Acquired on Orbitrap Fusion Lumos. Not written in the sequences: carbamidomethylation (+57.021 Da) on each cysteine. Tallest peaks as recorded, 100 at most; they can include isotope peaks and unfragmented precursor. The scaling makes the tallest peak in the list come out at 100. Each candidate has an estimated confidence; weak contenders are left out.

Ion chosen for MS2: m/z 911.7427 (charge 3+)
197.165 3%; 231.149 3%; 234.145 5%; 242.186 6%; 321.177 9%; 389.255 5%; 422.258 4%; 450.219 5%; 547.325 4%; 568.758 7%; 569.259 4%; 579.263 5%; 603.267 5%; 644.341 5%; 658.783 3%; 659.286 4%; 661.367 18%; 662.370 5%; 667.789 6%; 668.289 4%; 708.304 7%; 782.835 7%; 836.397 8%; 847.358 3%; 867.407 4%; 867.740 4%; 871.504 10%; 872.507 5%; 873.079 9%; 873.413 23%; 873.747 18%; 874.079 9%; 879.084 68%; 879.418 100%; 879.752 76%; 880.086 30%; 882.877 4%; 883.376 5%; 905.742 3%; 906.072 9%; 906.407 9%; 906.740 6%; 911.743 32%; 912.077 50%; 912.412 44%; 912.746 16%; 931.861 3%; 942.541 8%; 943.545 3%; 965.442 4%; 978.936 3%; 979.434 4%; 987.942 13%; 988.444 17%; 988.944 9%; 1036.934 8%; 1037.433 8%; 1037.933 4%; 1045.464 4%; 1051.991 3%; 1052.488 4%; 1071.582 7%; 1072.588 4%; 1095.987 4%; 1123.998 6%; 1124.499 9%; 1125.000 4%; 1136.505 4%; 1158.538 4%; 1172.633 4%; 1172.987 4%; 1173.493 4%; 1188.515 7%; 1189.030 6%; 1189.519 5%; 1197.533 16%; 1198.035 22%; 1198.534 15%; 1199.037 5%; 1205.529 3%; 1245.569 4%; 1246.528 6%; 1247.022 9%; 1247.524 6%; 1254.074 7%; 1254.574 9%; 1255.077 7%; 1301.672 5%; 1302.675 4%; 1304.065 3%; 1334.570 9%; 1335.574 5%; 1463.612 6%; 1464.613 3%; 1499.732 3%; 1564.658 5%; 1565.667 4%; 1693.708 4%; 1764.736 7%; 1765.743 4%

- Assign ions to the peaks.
  - 234.15: y(2)
- 321.18: y(3)
- 450.22: y(4)
- 579.26: y(5)
- 708.30: y(6)
- 836.40: y(7)
- 965.44: y(8)
- 1136.51: y(10)
- 568.76: y(10)++
- 931.86: y(16)++
- 1036.93: y(18)++
- 1172.99: y(21)++
- 1246.53: y(22)++
- 242.19: b(2)
- 389.26: b(3)
- 547.33: b(5)
- 661.37: b(6)
- 871.50: b(8)
- 942.54: b(9)
- 1071.58: b(10)
- 1172.63: b(11)
- 1301.67: b(12)
- 1205.53: y(11)-H3PO4
- 603.27: y(11)-H3PO4++
- 1334.57: y(12)-H3PO4
- 667.79: y(12)-H3PO4++
- 1463.61: y(13)-H3PO4
- 1564.66: y(14)-H3PO4
- 782.84: y(14)-H3PO4++
- 1693.71: y(15)-H3PO4
- 847.36: y(15)-H3PO4++
- 1764.74: y(16)-H3PO4
- 882.88: y(16)-H3PO4++
- 987.94: y(18)-H3PO4++
- 1124.00: y(21)-H3PO4++
- 1197.53: y(22)-H3PO4++
- 1254.07: y(23)-H3PO4++
- 644.34: b(6)-NH3
- 1499.73: b(14)-H3PO4
- 879.08: precursor-H3PO4+++
- 905.74: precursor-H2O+++
- 906.07: precursor-NH3+++
- 911.74: precursor+++
- 569.26: y(10)++ 13C
- 662.37: b(6) 13C
- 668.29: y(12)-H3PO4++ 13C
- 872.51: b(8) 13C
- 879.42: precursor-H3PO4+++ 13C
- 879.75: precursor-H3PO4+++ 13C2
- 880.09: precursor-H3PO4+++ 13C3
- 883.38: y(16)-H3PO4++ 13C
- 906.41: precursor-NH3+++ 13C
- 906.74: precursor-NH3+++ 13C2
- 912.08: precursor+++ 13C
- 912.41: precursor+++ 13C2
- 912.75: precursor+++ 13C3
- 943.55: b(9) 13C
- 988.44: y(18)-H3PO4++ 13C
- 988.94: y(18)-H3PO4++ 13C2
- 1037.43: y(18)++ 13C
- 1037.93: y(18)++ 13C2
- 1072.59: b(10) 13C
- 1124.50: y(21)-H3PO4++ 13C
- 1125.00: y(21)-H3PO4++ 13C2
- 1173.49: y(21)++ 13C
- 1198.04: y(22)-H3PO4++ 13C
- 1198.53: y(22)-H3PO4++ 13C2
- 1199.04: y(22)-H3PO4++ 13C3
- 1247.02: y(22)++ 13C
- 1247.52: y(22)++ 13C2
- 1254.57: y(23)-H3PO4++ 13C
- 1255.08: y(23)-H3PO4++ 13C2
- 1302.68: b(12) 13C
- 1335.57: y(12)-H3PO4 13C
- 1464.61: y(13)-H3PO4 13C
- 1565.67: y(14)-H3PO4 13C
- 1765.74: y(16)-H3PO4 13C

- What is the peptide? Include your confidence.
  KLFGTNPIAETEES(+79.97)GNEKEEESSK
Certainty: 0.99

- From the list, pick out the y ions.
  y2, y3, y4, y5, y6, y7, y8, y10, y16, y18, y21 and y22.

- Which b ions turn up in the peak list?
  b2, b3, b5, b6, b8, b9, b10, b11 and b12.